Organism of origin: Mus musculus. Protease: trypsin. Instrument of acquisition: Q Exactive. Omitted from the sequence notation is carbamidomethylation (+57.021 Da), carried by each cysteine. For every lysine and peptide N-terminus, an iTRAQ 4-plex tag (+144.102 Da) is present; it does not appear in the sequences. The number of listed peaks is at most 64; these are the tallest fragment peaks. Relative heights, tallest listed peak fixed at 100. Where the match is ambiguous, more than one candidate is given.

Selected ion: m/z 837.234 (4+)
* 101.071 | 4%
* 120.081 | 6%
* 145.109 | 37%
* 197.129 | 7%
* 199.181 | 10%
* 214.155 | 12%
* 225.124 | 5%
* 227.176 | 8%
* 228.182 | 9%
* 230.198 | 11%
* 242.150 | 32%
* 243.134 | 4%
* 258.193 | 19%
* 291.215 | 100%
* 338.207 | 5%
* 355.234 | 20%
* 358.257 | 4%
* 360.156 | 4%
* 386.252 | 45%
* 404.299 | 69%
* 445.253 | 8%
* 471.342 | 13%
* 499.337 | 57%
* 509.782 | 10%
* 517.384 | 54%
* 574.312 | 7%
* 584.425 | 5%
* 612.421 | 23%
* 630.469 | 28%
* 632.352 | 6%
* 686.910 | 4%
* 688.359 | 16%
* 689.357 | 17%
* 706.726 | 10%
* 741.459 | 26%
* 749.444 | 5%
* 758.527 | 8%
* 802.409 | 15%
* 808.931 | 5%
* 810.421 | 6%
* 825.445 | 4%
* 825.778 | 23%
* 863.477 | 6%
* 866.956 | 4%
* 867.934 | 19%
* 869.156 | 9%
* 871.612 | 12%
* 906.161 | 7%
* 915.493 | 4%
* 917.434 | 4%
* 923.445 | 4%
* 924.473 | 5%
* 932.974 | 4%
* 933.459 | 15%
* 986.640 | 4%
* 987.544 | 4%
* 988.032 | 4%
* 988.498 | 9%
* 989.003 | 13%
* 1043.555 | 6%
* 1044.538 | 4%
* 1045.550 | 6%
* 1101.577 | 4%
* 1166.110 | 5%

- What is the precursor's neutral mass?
  It comes to 3344.907 Da, via (m/z − 1.00728) × 4.

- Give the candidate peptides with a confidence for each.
  LQLLEPFDKWDGKDLEDLQILIK, probability 0.99

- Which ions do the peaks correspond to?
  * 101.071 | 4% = immonium Q
* 120.081 | 6% = immonium F
* 145.109 | 37% = cleaved tag
* 197.129 | 7% = ?
* 199.181 | 10% = LL-CO internal
* 214.155 | 12% = QL-CO internal
* 225.124 | 5% = LE-H2O internal
* 227.176 | 8% = LL internal
* 228.182 | 9% = ?
* 230.198 | 11% = a1
* 242.150 | 32% = QL internal
* 243.134 | 4% = LE internal
* 258.193 | 19% = b1
* 291.215 | 100% = y1
* 338.207 | 5% = ?
* 355.234 | 20% = QLL internal
* 358.257 | 4% = a2
* 360.156 | 4% = PFD internal
* 386.252 | 45% = b2
* 404.299 | 69% = y2
* 445.253 | 8% = DGK internal
* 471.342 | 13% = a3
* 499.337 | 57% = b3
* 509.782 | 10% = ?
* 517.384 | 54% = y3
* 574.312 | 7% = DKW internal
* 584.425 | 5% = a4
* 612.421 | 23% = b4
* 630.469 | 28% = y4
* 632.352 | 6% = PFDK internal
* 686.910 | 4% = b9(2+)
* 688.359 | 16% = ?
* 689.357 | 17% = ?
* 706.726 | 10% = b14(3+)
* 741.459 | 26% = b5
* 749.444 | 5% = y15(3+)
* 758.527 | 8% = y5
* 802.409 | 15% = ?
* 808.931 | 5% = ?
* 810.421 | 6% = ?
* 825.445 | 4% = ?
* 825.778 | 23% = b17(3+)
* 863.477 | 6% = b18(3+)
* 866.956 | 4% = ?
* 867.934 | 19% = ?
* 869.156 | 9% = y18(3+)
* 871.612 | 12% = y6
* 906.161 | 7% = b19(3+)
* 915.493 | 4% = ?
* 917.434 | 4% = ?
* 923.445 | 4% = ?
* 924.473 | 5% = ?
* 932.974 | 4% = ?
* 933.459 | 15% = PFDKWD internal
* 986.640 | 4% = y7
* 987.544 | 4% = ?
* 988.032 | 4% = ?
* 988.498 | 9% = ?
* 989.003 | 13% = ?
* 1043.555 | 6% = ?
* 1044.538 | 4% = ?
* 1045.550 | 6% = ?
* 1101.577 | 4% = ?
* 1166.110 | 5% = ?

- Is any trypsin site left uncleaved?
  No cut occurred after K9 and K13, so the count is 2.

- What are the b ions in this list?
  b1, b2, b3, b4, b5, b9, b14, b17, b18 and b19.